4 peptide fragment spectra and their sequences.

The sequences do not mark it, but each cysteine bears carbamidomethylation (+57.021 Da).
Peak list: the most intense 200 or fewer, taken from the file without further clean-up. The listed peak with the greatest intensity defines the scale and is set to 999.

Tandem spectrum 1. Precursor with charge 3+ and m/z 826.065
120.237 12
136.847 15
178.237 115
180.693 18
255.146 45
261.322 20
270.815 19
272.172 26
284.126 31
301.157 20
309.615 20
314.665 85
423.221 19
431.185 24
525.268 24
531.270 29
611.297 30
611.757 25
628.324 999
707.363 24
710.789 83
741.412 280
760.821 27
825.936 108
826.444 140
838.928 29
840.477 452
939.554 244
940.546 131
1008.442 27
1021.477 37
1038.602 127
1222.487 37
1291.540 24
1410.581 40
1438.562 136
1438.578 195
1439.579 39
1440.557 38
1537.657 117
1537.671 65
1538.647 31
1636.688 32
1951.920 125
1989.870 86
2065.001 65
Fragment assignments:
272.172,y2
531.270,y5
628.324,y6
314.665,y6 2+
741.412,y7
840.477,y8
939.554,y9
1038.602,y10
838.928,y16 2+
1951.920,y18
2065.001,y19
284.126,b3
525.268,b5
1222.487,b11
1438.578,b13
1537.657,b14
1636.688,b15
255.146,y2-NH3
611.297,y6-NH3
1291.540,b12-H2O
1410.581,a13
1439.579,b13 isotope
Candidate peptides: {"GPEQLCDALTDSEVVVIPAGMPR plus a sodium ion in place of a proton (+21.982 Da), site not determined": 0.90}

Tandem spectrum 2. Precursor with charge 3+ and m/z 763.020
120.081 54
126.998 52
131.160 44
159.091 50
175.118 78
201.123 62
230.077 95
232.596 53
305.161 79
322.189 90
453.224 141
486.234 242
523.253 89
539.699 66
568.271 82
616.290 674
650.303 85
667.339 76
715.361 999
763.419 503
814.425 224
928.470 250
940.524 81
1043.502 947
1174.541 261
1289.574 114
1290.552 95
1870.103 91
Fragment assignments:
175.118,y1
322.189,y2
453.224,y3
616.290,y4
715.361,y5
814.425,y6
928.470,y7
1043.502,y8
1174.541,y9
1289.574,y10
486.234,b5
305.161,y2-NH3
568.271,b6-NH3
667.339,b7-NH3
230.077,internal N[+0.9840]N
120.081,immonium F
Candidate peptides: {"GNSNLVVENADMN[+0.9840]NVVYMFR": 0.98}

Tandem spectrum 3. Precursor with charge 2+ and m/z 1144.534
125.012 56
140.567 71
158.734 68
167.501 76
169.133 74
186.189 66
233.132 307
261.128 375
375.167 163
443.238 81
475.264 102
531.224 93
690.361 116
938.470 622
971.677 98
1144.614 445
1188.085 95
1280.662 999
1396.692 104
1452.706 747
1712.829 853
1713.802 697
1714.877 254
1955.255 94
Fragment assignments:
475.264,y5
690.361,y7
938.470,y9
1280.662,y13
1452.706,y15
1712.829,y17
261.128,b2
375.167,b3
233.132,a2
Candidate peptides: {"M[+15.9949]INSNPYGN[+0.9840]GTAIFTTNGATAR": 0.85}

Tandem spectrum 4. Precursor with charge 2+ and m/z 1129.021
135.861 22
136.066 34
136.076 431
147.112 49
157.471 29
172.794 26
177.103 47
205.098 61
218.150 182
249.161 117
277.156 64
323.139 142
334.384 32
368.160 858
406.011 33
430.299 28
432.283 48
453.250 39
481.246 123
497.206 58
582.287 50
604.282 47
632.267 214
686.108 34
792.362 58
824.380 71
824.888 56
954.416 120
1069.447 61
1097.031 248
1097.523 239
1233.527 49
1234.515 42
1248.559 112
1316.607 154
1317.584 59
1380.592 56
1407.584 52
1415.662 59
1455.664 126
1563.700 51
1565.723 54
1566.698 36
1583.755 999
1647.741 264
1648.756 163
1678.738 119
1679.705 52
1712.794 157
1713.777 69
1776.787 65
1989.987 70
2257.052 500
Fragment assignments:
147.112,y1
218.150,y2
432.283,y4
1233.527,y11
1380.592,y12
1647.741,y15
824.380,y15 2+
1776.787,y16
205.098,b2
368.160,b3
481.246,b4
1248.559,b11
1563.700,b14
1678.738,b15
1415.662,y13-CH4SO
1583.755,y15-CH4SO
1712.794,y16-CH4SO
177.103,a2
453.250,a4
136.076,immonium Y
824.888,y15 2+ isotope
1648.756,y15 isotope
Candidate peptides: {"GFYIEPAVFSDVTDDM[+15.9949]TIAK + a sodium ion in place of a proton (+21.982 Da) (site open)": 0.90}

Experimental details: Species in the dataset: Spodoptera frugiperda and Trichoplusia ni. Digestion: trypsin. The software merged each recognised isotope cluster into one peak at charge 1.